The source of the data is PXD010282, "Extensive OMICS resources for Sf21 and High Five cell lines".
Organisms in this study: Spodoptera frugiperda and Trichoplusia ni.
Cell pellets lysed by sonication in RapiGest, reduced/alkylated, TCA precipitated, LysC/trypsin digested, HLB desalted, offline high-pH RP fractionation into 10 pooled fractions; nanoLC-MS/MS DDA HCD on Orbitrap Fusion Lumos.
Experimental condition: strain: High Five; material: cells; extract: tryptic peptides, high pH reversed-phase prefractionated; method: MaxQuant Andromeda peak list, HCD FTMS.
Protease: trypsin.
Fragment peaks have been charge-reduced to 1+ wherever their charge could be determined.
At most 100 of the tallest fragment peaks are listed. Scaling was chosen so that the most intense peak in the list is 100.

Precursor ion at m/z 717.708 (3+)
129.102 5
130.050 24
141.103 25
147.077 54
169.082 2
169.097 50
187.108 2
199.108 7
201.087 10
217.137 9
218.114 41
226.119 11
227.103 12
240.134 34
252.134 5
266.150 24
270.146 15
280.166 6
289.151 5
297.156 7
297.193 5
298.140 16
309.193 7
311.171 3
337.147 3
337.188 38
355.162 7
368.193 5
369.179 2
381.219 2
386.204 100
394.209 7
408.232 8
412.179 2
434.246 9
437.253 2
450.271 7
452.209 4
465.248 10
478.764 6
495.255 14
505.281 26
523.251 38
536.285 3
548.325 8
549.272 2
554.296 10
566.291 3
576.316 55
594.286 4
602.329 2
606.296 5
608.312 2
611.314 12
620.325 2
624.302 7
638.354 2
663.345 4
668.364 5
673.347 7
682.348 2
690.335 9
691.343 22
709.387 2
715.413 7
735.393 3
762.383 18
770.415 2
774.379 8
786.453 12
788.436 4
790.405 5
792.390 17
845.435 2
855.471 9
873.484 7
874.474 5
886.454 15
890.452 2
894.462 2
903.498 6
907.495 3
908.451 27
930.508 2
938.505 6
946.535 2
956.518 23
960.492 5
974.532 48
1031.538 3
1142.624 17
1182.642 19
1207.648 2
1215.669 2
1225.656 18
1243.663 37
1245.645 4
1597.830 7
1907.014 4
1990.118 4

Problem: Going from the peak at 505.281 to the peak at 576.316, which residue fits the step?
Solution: The interval measures 71.035 and matches alanine (A), residue mass 71.037.

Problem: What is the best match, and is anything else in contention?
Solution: APPAPAAPLSTPATPEAGPAPAAQ
How sure: high, 99%

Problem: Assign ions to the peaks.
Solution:
y1-NH3	130.050
a2	141.103
y1	147.077
b2	169.097
int. TP	199.108
y2-NH3	201.087
y2	218.114
int. AGP	226.119
int. PE	227.103
int. APA	240.134
int. TPA-H2O	252.134
b3	266.150
int. TPA	270.146
y3	289.151
int. AGPA	297.156
int. PEA	298.140
a4	309.193
int. APAA	311.171
b4	337.188
int. PEAG	355.162
y4-H2O	368.193
y4-NH3	369.179
y4	386.204
b5	434.246
int. PAAPL	450.271
b6	505.281
int. PEAGPA	523.251
y6	554.296
b7	576.316
y7-NH3	594.286
y7	611.314
y8	682.348
b9	786.453
b10-H2O	855.471
b10	873.484
y10	908.451
a11	946.535
b11-H2O	956.518
b11	974.532
b13	1142.624
a14	1215.669
b14-H2O	1225.656
b14	1243.663
b18	1597.830

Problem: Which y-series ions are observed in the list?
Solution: y1, y2, y3, y4, y6, y7, y8 and y10.